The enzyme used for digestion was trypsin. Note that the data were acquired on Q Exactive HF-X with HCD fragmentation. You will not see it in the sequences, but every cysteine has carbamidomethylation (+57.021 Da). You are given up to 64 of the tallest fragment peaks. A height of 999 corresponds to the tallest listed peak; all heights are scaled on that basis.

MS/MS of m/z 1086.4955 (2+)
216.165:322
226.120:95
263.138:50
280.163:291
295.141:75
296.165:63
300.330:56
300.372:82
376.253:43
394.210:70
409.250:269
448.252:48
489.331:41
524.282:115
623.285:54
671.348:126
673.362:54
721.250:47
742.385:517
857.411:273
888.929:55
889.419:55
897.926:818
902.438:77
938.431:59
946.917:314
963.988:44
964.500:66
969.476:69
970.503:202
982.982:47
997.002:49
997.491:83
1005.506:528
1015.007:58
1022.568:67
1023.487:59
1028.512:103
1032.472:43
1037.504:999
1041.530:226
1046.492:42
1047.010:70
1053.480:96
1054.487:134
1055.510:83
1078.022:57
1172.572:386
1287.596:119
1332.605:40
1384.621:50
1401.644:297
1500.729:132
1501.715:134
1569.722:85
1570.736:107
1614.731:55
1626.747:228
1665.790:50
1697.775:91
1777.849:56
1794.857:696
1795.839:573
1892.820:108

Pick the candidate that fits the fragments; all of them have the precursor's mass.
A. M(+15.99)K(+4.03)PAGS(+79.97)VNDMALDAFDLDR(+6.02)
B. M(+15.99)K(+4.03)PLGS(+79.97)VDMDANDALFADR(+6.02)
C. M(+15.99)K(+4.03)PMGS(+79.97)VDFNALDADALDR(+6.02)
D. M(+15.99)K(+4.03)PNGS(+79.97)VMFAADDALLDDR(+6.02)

The answer is A. A count of matched b and y ions gives 16 for A, 4 for B, 5 for C and 5 for D.

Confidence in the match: 99%
Fragment assignments: b2-CH4SO = 216.165, internal-PAG = 226.120, b2-NH3 = 263.138, b2 = 280.163, y2 = 296.165, y3 = 409.250, b4 = 448.252, y4 = 524.282, y5 = 671.348, b7-H3PO4 = 673.362, y6 = 742.385, y7 = 857.411, y17-H3PO4(2+) = 897.926, b9-H3PO4 = 902.438, y17(2+) = 946.917, y18-H3PO4(2+) = 963.988, y8 = 970.503, precursor-H3PO4(2+) = 1037.504, y9 = 1041.530, precursor-CH4SO(2+) = 1054.487, y10 = 1172.572, y11 = 1287.596, y12-NH3 = 1384.621, y12 = 1401.644, y13 = 1500.729, y14-H3PO4 = 1569.722, y14-H3PO4 isotope = 1570.736, y15-H3PO4 = 1626.747, y16-H3PO4 = 1697.775, y17-H3PO4 = 1794.857, y17 = 1892.820